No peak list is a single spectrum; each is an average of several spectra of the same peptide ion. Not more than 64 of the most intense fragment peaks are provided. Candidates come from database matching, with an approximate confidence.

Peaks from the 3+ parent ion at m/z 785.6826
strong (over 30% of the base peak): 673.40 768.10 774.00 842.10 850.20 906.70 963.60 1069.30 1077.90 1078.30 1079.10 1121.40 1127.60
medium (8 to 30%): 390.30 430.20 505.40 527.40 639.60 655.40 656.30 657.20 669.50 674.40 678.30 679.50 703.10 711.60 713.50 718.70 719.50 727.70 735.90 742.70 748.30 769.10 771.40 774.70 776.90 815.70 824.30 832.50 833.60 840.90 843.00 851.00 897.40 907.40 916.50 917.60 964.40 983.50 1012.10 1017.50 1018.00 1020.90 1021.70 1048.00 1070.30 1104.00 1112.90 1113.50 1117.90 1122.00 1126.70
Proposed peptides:
1. LSNDNLEVDHSNTNEPADENK (confidence 0.99)
Mods: none | Monoisotopic mass: 2354.0258 Da | Protein: Mediator of RNA polymerase II transcription subunit 6 (med6, Q9US45) | Location: 160-180 | Organism: Schizosaccharomyces pombe | Order not shown by the fragments: E7-V8, H10-N12, N14-E15, P16-A17, N20-K21
Labelled peaks:
ion	m/z
y3+	390.30
y4+	505.40
y6+	673.40
y8+	916.50
y9+	1017.50
y12++	678.30
y13++	735.90
y15++	850.20
y16++	906.70
y17++	963.60
y18++	1020.90
y19++	1078.30
y20++	1121.40
b4+	430.20
b6+	657.20
b15++	842.10
b19++	1048.00
b18++ or b9-NH3+	983.50
y6+ iso1	674.40
y8+ iso1	917.60

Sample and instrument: The sample analysed here came from Schizosaccharomyces pombe. Fragmentation | CID. Fragment m/z values are accurate only to about 0.5.